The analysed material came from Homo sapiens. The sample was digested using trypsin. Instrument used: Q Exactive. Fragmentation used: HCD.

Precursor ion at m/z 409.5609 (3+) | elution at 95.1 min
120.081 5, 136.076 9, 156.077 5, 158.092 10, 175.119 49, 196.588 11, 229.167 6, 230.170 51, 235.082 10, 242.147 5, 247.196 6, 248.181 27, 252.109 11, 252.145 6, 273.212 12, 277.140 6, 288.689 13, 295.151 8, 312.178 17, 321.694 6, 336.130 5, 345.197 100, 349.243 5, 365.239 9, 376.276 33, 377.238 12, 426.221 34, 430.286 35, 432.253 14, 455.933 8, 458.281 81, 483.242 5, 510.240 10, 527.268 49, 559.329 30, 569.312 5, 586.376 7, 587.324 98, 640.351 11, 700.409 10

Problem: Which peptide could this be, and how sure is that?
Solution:
1. [+229.1629]-DLELTNHR [99%]

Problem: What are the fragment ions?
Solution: 345.197 is b1; 587.324 is b3; 458.281 is b2; 230.170 is tag ion; 175.119 is y1; 527.268 is y4; 430.286 is a2; 426.221 is y3; 559.329 is a3; 312.178 is y2; 640.351 is y5; 252.109 is internal NH; 510.240 is y4-NH3; 158.092 is y1-NH3; 700.409 is b4; 295.151 is y2-NH3; 569.312 is b3-H2O

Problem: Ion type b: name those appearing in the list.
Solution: b1, b2, b3 and b4.